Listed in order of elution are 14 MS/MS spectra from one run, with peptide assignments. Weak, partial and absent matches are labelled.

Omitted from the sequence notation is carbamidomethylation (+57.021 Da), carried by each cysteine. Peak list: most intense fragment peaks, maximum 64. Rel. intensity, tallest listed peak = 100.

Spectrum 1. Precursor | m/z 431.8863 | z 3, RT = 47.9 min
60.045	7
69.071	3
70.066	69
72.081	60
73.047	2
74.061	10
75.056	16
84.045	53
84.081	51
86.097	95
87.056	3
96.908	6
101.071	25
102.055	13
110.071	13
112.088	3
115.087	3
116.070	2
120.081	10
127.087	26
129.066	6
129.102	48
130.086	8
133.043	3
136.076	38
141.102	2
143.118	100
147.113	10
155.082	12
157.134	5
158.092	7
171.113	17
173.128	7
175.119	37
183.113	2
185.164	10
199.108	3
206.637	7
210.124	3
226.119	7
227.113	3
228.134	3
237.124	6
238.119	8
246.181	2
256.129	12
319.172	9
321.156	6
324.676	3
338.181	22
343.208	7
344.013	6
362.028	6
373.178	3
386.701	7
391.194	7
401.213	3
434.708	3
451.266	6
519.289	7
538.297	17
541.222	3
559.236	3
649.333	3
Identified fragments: 175.119 -> y1 +R, 391.194 -> y3 +SE, 519.289 -> y4 +K, 434.708 -> y7^2+ +YAD, 171.113 -> b2 +GI, 228.134 -> b3 +G, 158.092 -> y1-NH3, 373.178 -> y3-H2O, 210.124 -> b3-H2O, 143.118 -> a2, 127.087 -> int(GP-CO), 155.082 -> int(GP), 199.108 -> int(PT), 238.119 -> int(GPT-H2O), 256.129 -> int(GPT), 60.045 -> immonium S, 70.066 -> immonium P, 74.061 -> immonium T, 84.045 -> immonium E-H2O, 84.081 -> immonium K-NH3, 86.097 -> immonium L/I, 102.055 -> immonium E, 112.088 -> immonium R-NH3, 136.076 -> immonium Y
Best candidate: GIGPTYADKSER
P(correct): 0.99
Precursor mass error: +0.8 ppm

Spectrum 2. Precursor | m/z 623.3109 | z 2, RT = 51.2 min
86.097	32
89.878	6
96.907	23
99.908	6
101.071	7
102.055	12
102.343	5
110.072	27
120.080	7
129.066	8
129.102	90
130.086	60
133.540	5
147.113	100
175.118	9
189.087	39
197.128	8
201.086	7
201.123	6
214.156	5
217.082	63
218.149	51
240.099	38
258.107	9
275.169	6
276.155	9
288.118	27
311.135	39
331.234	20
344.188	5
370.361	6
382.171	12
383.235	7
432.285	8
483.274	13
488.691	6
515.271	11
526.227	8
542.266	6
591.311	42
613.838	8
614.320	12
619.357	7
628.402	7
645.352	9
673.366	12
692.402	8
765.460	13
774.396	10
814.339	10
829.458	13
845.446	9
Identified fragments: 147.113 -> y1 +K, 218.149 -> y2 +A, 331.234 -> y3 +L, 432.285 -> y4 +T, 692.402 -> y6 +M(+15.99)I, 829.458 -> y7 +H, 515.271 -> y9^2+ +AE, 217.082 -> b2 +SE, 288.118 -> b3 +A, 814.339 -> b7, 129.102 -> y1-H2O, 130.086 -> y1-NH3, 201.123 -> y2-NH3, 628.402 -> y6-CH4SO, 765.460 -> y7-CH4SO, 483.274 -> y9-CH4SO^2+, 189.087 -> a2, 591.311 -> p-CH4SO^2+, 201.086 -> int(EA), 86.097 -> immonium L/I, 102.055 -> immonium E, 110.072 -> immonium H
Best candidate: SEAEHM(+15.99)ITLAK
P(correct): 0.99
Precursor mass error: +0.1 ppm

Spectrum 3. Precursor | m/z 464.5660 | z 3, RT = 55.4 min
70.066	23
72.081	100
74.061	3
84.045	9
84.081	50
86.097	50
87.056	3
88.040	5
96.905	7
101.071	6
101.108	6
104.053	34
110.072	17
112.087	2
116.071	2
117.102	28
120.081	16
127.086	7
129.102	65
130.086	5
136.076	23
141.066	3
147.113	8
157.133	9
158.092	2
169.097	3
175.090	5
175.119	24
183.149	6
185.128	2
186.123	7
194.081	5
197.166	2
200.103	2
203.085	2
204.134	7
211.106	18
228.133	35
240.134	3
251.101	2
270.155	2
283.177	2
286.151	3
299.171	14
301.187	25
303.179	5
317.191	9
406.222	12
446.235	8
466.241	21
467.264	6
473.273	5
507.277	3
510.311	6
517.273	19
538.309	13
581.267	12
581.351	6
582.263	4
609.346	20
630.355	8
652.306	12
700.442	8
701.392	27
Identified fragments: 175.119 -> y1 +R, 303.179 -> y2 +Q, 466.241 -> y3 +Y, 581.267 -> y4 +D, 652.306 -> y5 +A, 538.309 -> b6, 609.346 -> b7 +A, 158.092 -> y1-NH3, 286.151 -> y2-NH3, 510.311 -> a6, 581.351 -> a7, 240.134 -> int(PAA), 70.066 -> immonium P, 84.045 -> immonium Q-NH3, 88.040 -> immonium D, 101.071 -> immonium Q, 104.053 -> immonium M, 112.087 -> immonium R-NH3, 136.076 -> immonium Y
Best candidate: ARPAAAAMADYQR
P(correct): 0.99
Precursor mass error: -1.0 ppm
Probable co-eluting peptide: VQALAEAAR/2 at m/z 464.76, with 228.133 -> b2, 299.171 -> b3, 317.191 -> y3, 446.235 -> y4, 517.273 -> y5, 630.355 -> y6, 701.392 -> y7

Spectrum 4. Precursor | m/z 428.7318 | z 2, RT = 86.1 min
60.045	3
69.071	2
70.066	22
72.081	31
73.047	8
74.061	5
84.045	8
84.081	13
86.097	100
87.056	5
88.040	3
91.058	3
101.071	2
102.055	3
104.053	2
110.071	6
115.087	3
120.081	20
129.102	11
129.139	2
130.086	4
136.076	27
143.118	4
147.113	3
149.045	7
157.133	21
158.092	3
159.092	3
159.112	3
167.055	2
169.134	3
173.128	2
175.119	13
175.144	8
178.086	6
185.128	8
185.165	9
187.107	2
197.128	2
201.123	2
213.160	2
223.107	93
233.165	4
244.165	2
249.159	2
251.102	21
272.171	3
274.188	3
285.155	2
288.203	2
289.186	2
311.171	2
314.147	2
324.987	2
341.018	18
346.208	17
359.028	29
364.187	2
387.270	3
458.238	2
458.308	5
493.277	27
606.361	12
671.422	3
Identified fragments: 147.113 -> y1 +K, 346.208 -> y3 +AQ, 493.277 -> y4 +F, 201.123 -> b2 +LS, 364.187 -> b3 +Y, 129.102 -> y1-H2O, 130.086 -> y1-NH3, 173.128 -> a2, 60.045 -> immonium S, 84.045 -> immonium Q-NH3, 84.081 -> immonium K-NH3, 86.097 -> immonium L/I, 101.071 -> immonium Q, 120.081 -> immonium F, 136.076 -> immonium Y
Best candidate: LSYFAQK
P(correct): 0.75

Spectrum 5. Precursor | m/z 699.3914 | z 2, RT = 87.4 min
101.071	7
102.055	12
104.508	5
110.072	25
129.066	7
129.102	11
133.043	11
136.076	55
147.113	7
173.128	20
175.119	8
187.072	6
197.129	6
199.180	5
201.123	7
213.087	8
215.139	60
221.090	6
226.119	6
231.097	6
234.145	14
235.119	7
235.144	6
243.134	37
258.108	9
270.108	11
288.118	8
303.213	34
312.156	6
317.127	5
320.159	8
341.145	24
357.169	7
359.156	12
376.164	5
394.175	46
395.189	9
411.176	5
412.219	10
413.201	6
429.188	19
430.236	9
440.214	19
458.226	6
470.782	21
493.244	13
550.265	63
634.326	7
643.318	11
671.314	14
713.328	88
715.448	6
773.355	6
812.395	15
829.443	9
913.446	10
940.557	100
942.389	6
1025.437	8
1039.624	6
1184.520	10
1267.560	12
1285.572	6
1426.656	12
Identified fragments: 175.119 -> y1 +R, 303.213 -> y2 +K, 715.448 -> y6, 940.557 -> y8 +PQ, 470.782 -> y8^2+, 1039.624 -> y9 +V, 129.066 -> b2 +AG, 258.108 -> b3 +E, 359.156 -> b4 +T, 458.226 -> b5 +V, 341.145 -> b4-H2O, 440.214 -> b5-H2O, 101.071 -> a2, 270.108 -> int(GET-H2O), 288.118 -> int(GET), 102.055 -> immonium E
Best candidate: AGETVPQAILDKR
P(correct): 0.99
Precursor mass error: +0.6 ppm

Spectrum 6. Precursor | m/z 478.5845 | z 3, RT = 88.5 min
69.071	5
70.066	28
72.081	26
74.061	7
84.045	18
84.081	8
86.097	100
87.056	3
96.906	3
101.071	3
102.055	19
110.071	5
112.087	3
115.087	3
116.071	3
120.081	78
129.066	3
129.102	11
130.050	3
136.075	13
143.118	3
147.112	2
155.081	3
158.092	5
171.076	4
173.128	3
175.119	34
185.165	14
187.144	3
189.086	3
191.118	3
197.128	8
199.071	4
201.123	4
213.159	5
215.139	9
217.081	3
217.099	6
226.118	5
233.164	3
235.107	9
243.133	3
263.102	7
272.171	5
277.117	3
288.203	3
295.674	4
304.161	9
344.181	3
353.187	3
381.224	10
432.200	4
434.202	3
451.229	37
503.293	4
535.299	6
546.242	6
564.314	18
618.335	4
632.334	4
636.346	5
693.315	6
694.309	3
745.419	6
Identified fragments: 175.119 -> y1 +R, 304.161 -> y2 +E, 451.229 -> y3 +F, 226.118 -> y3^2+, 564.314 -> y4 +I, 243.133 -> b2 +EI, 158.092 -> y1-NH3, 434.202 -> y3-NH3, 381.224 -> b3-H2O, 191.118 -> b3-H2O^2+, 535.299 -> b5-H2O, 636.346 -> b6-H2O, 102.055 -> a1, 215.139 -> a2, 155.081 -> int(PG), 171.076 -> int(TS-H2O), 189.086 -> int(TS), 199.071 -> int(SE-H2O), 217.081 -> int(SE), 277.117 -> int(FE), 70.066 -> immonium P, 74.061 -> immonium T, 84.045 -> immonium E-H2O, 86.097 -> immonium L/I, 112.087 -> immonium R-NH3, 120.081 -> immonium F
Best candidate: EIRPGTSEIFER
P(correct): 0.90
Precursor mass error: +0.4 ppm

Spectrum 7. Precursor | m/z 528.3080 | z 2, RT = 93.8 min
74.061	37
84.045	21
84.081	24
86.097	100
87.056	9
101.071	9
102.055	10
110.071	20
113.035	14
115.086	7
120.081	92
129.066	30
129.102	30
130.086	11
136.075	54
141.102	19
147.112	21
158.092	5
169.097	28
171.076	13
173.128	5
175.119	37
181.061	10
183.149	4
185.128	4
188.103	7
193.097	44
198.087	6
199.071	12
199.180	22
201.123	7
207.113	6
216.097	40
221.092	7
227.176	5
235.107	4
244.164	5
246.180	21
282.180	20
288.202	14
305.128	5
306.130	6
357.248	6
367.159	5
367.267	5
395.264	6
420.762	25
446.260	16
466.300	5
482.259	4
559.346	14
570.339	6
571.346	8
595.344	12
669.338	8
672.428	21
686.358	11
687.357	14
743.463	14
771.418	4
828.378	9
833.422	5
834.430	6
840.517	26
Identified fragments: 147.112 -> y1 +K, 246.180 -> y2 +V, 446.260 -> y4 +AE, 559.346 -> y5 +I, 672.428 -> y6 +L, 743.463 -> y7 +A, 840.517 -> y8 +P, 420.762 -> y8^2+, 216.097 -> b2 +TN, 129.102 -> y1-H2O, 130.086 -> y1-NH3, 198.087 -> b2-H2O, 199.071 -> b2-NH3, 367.159 -> b4-NH3, 74.061 -> a1, 188.103 -> a2, 282.180 -> int(PAL), 395.264 -> int(PALI), 466.300 -> int(PALIA), 595.344 -> int(PALIAE), 84.045 -> immonium E-H2O, 84.081 -> immonium K-NH3, 86.097 -> immonium L/I, 87.056 -> immonium N, 102.055 -> immonium E
Best candidate: TNPALIAEVK
P(correct): 0.99
Precursor mass error: -0.8 ppm

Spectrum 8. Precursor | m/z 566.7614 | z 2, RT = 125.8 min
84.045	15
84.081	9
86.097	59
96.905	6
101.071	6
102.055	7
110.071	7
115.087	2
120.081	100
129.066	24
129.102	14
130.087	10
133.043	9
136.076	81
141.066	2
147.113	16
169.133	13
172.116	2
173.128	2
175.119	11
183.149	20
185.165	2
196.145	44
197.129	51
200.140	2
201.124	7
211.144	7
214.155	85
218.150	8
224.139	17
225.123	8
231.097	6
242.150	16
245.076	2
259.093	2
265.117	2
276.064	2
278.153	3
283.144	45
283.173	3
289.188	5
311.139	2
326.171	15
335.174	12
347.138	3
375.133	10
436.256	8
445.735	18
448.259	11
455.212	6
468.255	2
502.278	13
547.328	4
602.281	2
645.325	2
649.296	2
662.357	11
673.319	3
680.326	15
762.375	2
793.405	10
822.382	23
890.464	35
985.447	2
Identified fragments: 147.113 -> y1 +K, 278.153 -> y2 +M, 335.174 -> y3 +G, 448.259 -> y4 +L, 547.328 -> y5 +V, 662.357 -> y6 +D, 822.382 -> y7 +C, 985.447 -> y8 +Y, 311.139 -> b2 +FY, 129.102 -> y1-H2O, 130.087 -> y1-NH3, 645.325 -> y6-NH3, 283.144 -> a2, 276.064 -> int(CD), 375.133 -> int(CDV), 84.081 -> immonium K-NH3, 86.097 -> immonium L/I, 120.081 -> immonium F, 133.043 -> immonium C(cam), 136.076 -> immonium Y
Best candidate: FYCDVLGMK
P(correct): 0.99
Precursor mass error: -0.9 ppm
Probable co-eluting peptide: QIPLDEFAAK/2 at m/z 566.31, with 218.150 -> y2, 242.150 -> b2, 289.188 -> y3, 436.256 -> y4, 680.326 -> y6, 793.405 -> y7, 890.464 -> y8

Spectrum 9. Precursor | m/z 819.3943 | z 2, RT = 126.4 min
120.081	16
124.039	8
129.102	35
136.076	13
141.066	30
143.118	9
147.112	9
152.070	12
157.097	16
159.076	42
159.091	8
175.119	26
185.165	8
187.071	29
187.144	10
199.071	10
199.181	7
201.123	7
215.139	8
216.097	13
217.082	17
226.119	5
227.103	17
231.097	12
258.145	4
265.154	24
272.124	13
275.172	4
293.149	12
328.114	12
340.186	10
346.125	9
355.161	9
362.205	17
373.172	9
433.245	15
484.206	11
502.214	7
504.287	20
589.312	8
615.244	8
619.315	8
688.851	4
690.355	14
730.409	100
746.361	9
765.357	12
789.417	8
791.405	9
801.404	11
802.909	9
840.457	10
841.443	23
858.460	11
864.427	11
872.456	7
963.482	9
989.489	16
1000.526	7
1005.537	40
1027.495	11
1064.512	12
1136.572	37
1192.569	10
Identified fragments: 175.119 -> y1 +R, 765.357 -> y7, 864.427 -> y8 +V, 1027.495 -> y9 +Y, 272.124 -> b3 +EAA, 746.361 -> y14-NH3^2+, 136.076 -> immonium Y
Best candidate: EAAPEIYVSGGIM(+15.99)ER
P(correct): 0.90
Precursor mass error: -1.6 ppm

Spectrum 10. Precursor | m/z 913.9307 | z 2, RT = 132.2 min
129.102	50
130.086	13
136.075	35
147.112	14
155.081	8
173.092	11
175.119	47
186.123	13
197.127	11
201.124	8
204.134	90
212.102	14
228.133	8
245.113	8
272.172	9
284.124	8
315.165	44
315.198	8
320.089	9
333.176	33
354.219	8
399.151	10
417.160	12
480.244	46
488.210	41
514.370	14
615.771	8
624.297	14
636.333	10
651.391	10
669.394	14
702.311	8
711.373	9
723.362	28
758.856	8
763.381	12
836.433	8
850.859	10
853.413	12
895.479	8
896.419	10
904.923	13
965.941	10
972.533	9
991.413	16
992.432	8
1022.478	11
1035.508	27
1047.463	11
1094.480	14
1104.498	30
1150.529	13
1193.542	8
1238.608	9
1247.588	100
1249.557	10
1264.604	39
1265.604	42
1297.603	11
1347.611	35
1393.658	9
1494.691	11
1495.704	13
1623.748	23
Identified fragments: 147.112 -> y1 +K, 204.134 -> y2 +G, 333.176 -> y3 +E, 480.244 -> y4 +F, 636.333 -> y6 +GV, 723.362 -> y7 +S, 1238.608 -> y11, 488.210 -> b4, 991.413 -> b8, 1104.498 -> b9 +L, 1347.611 -> b12 +SGV, 1494.691 -> b13 +F, 129.102 -> y1-H2O, 130.086 -> y1-NH3, 186.123 -> y2-H2O, 315.165 -> y3-H2O, 615.771 -> b11-H2O^2+, 904.923 -> p-H2O^2+, 1495.704 -> b13 M+1
Best candidate: RESDTCEILSGVFEGK
P(correct): 0.99
Precursor mass error: -2.6 ppm

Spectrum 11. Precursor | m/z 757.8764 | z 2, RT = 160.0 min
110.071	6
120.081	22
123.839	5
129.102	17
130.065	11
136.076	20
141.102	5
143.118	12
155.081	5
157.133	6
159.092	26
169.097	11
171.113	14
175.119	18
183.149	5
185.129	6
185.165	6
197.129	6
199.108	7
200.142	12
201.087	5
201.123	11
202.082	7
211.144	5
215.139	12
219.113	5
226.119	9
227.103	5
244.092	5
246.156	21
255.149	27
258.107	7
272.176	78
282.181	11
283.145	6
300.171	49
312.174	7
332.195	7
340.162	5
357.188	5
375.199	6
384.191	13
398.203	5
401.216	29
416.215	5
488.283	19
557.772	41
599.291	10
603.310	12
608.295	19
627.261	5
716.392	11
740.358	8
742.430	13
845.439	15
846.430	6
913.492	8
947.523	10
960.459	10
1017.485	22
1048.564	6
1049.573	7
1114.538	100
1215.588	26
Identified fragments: 175.119 -> y1 +R, 246.156 -> y2 +A, 375.199 -> y3 +E, 488.283 -> y4 +L, 603.310 -> y5 +D, 716.392 -> y6 +L, 845.439 -> y7 +E, 960.459 -> y8 +D, 1017.485 -> y9 +G, 1114.538 -> y10 +P, 557.772 -> y10^2+, 1215.588 -> y11 +T, 608.295 -> y11^2+, 300.171 -> b2 +WL, 401.216 -> b3 +T, 357.188 -> y3-H2O, 599.291 -> y11-H2O^2+, 272.176 -> a2, 155.081 -> int(PG), 171.113 -> int(TP-CO), 197.129 -> int(LT-H2O), 199.108 -> int(TP), 201.087 -> int(EA), 215.139 -> int(LT), 627.261 -> int(PGDELD), 159.092 -> immonium W
Best candidate: WLTPGDELDLEAR
P(correct): 0.99
Precursor mass error: -2.0 ppm

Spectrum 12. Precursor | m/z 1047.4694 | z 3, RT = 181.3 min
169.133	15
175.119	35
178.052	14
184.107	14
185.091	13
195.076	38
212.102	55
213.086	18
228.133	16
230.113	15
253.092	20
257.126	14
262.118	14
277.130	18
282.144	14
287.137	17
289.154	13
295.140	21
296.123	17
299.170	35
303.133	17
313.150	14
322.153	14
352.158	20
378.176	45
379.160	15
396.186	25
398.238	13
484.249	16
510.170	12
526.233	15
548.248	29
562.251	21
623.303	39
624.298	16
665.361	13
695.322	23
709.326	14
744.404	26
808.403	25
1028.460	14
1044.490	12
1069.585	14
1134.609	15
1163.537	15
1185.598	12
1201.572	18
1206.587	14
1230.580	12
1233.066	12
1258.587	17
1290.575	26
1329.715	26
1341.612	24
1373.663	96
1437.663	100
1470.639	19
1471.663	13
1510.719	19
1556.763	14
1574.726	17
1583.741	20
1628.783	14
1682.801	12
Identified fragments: 175.119 -> y1 +R, 1437.663 -> y13, 1574.726 -> y14 +H, 1233.066 -> y22^2+, 1290.575 -> y23^2+ +D, 212.102 -> b2 +NP, 313.150 -> b3 +T, 195.076 -> b2-NH3, 295.140 -> b3-H2O, 296.123 -> b3-NH3, 396.186 -> b4-H2O, 184.107 -> a2, 562.251 -> int(PTTFD)
Best candidate: NPTTFDGEFDISELHPATSSSDIFPEMR
P(correct): 0.90
Precursor mass error: -6.9 ppm

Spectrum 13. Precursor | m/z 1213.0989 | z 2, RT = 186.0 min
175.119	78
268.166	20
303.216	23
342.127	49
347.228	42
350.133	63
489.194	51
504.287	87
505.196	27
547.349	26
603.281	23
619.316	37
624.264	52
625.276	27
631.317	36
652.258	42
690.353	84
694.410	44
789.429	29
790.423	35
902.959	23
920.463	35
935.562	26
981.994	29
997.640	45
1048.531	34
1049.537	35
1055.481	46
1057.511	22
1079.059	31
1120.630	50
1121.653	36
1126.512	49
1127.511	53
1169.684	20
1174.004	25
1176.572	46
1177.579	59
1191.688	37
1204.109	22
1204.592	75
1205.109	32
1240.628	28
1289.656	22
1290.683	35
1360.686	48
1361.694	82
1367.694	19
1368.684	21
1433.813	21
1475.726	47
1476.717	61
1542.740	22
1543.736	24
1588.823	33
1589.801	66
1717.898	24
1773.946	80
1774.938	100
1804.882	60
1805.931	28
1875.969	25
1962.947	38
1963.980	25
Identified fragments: 347.228 -> y3 +TVK, 547.349 -> y5 +TV, 694.410 -> y6 +F, 935.562 -> y9 +GAI, 1120.630 -> y11 +GQ, 1191.688 -> y12 +A, 1433.813 -> y14 +EL, 1773.946 -> y17 +PNE, 489.194 -> b4, 652.258 -> b5 +Y, 624.264 -> a5, 1204.109 -> p-H2O^2+, 1204.592 -> p-NH3^2+, 1774.938 -> y17 M+1
Best candidate: FPEDYPNEELAGQGAIFTVTVK
P(correct): 0.90
Precursor mass error: -0.7 ppm
Probable co-eluting peptide: GEYLSASQLDALQQMVADSNKR/2 at m/z 1212.59, with 175.119 -> y1, 303.216 -> y2, 350.133 -> b3, 504.287 -> y4, 619.316 -> y5, 690.353 -> y6, 920.463 -> y8, 1176.572 -> y10, 1289.656 -> y11, 1475.726 -> y13, 1588.823 -> y14

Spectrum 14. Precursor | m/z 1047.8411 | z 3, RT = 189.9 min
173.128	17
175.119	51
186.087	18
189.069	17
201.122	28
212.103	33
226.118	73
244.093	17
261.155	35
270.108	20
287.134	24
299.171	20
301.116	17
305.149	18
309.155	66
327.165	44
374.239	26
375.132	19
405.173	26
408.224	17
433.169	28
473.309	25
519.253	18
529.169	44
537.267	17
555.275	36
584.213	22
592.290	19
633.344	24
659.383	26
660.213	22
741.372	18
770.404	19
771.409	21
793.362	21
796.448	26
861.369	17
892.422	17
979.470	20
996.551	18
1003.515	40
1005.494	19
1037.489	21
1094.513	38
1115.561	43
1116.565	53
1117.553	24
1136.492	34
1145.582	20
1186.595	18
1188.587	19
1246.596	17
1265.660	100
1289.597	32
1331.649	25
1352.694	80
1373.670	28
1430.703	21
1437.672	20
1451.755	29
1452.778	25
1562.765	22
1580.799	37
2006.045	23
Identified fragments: 261.155 -> y2 +NK, 374.239 -> y3 +I, 473.309 -> y4 +V, 659.383 -> y5 +W, 796.448 -> y6 +H, 996.551 -> y8 +TV, 1265.660 -> y11 +PGD, 633.344 -> y11^2+, 1352.694 -> y12 +S, 1451.755 -> y13 +V, 189.069 -> b2 +MG, 375.132 -> b4 +AD, 861.369 -> b9, 529.169 -> b6-NH3, 660.213 -> b7-NH3, 244.093 -> int(GAD), 270.108 -> int(PGD), 301.116 -> int(ADN), 309.155 -> int(PQT-H2O), 327.165 -> int(PQT)
Best candidate: MGADNGMLAFEPQTVQVSPGDTVHWVINK
P(correct): 0.90
Precursor mass error: -1.4 ppm

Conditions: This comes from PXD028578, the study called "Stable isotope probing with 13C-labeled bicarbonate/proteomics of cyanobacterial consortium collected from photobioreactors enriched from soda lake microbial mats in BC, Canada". Stable isotope probing with 13C-bicarbonate combined with metaproteomics was used to follow carbon transfer from the cyanobacterium Candidatus Phormidium alkaliphilum to heterotrophic members of an alkaliphilic soda-lake consortium. Cultures from a stirred photobioreactor received 2% 13C bicarbonate under a 16:8 h light:dark cycle. Samples were taken initially and at the end of each day and night over two days. Conditions of this sample: organism: cyanobacterial consortium (Candidatus Phormidium alkaliphilum with heterotrophic bacteria); material: cell pellet; treatment: 13C-bicarbonate (2% 13C); setting: stirred photobioreactor, 16:8 h light:dark. Digested with trypsin. Mass spectrometer Q Exactive, fragmentation HCD.